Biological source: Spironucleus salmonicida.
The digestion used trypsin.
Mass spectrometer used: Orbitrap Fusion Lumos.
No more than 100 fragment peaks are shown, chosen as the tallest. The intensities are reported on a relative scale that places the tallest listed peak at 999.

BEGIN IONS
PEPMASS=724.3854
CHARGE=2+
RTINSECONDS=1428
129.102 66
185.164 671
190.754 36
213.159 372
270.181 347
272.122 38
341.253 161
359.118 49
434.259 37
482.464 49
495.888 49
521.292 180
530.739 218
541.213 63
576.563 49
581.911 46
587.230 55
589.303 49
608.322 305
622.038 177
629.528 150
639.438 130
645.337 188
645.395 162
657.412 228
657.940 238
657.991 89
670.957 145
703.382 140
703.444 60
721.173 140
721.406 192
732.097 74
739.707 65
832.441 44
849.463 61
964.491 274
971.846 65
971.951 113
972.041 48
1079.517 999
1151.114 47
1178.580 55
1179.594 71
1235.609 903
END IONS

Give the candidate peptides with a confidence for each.
* VLGVDDQLSSTSVK, 99%

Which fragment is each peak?
1079.52 -> y10; 1235.61 -> y12; 185.16 -> a2; 213.16 -> b2; 270.18 -> b3; 608.32 -> y6; 964.49 -> y9; 721.41 -> y7; 521.29 -> y5; 129.10 -> y1-H2O; 849.46 -> y8; 1178.58 -> y11; 359.12 -> internal-DDQ; 832.44 -> y8-NH3; 272.12 -> internal-GVD; 434.26 -> y4